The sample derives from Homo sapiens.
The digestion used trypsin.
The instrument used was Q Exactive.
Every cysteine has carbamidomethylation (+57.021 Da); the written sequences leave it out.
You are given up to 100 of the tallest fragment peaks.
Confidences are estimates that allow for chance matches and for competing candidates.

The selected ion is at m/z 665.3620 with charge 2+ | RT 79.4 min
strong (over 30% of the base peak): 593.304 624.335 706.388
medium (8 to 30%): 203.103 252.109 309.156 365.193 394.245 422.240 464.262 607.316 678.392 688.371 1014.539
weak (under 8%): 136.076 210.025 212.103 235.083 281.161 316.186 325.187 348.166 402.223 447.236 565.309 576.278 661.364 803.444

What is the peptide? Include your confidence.
NHLVEIPPNLPS
Reliability: very high, 99%

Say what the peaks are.
203.103 is y2, 212.103 is internal PN, 235.083 is b2-NH3, 252.109 is b2, 309.156 is internal PPN, 316.186 is y3, 325.187 is internal PNL, 348.166 is b3-NH3, 365.193 is b3, 402.223 is b7²⁺, 422.240 is internal IPPN, 447.236 is b4-NH3, 464.262 is b4, 565.309 is a5, 576.278 is b5-NH3, 593.304 is b5, 624.335 is y6, 678.392 is a6, 688.371 is b6-H2O, 706.388 is b6, 803.444 is b7, 1014.539 is b9